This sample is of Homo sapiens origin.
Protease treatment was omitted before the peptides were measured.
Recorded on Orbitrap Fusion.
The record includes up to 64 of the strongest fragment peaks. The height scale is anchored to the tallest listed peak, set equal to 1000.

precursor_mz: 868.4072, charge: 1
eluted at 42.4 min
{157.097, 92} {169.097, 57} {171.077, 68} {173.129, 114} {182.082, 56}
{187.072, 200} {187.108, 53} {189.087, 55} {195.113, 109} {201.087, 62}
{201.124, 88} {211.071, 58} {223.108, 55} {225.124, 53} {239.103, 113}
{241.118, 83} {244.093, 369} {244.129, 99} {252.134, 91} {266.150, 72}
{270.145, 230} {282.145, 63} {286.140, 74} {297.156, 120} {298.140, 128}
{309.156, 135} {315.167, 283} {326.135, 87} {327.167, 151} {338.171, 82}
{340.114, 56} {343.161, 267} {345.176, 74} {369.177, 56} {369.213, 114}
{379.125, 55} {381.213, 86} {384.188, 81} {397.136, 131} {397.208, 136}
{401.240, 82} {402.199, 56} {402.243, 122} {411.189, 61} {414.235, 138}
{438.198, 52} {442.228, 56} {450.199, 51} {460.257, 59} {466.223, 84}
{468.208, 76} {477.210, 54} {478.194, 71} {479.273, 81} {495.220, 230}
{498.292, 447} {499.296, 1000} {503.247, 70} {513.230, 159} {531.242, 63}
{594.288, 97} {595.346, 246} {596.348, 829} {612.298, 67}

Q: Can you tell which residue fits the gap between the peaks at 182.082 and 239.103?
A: gap=57.021; residue=glycine (G); residue mass=57.021

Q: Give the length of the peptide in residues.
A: Peptide length = 9 residues.

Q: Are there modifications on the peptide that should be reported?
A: None.

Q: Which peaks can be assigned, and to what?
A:
y1	182.08
b2	187.07
y2	239.10
b3	244.09
a4	315.17
y3	338.17
b4	343.16
a6	503.25
b6-H2O	513.23
b6	531.24
b7-H2O	612.30

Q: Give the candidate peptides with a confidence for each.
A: GEGVSTVGY 99%

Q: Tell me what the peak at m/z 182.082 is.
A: m/z 182.082 is identified as y1, representing the last residue (Y), charge 1+.

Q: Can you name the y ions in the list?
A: y1, y2 and y3.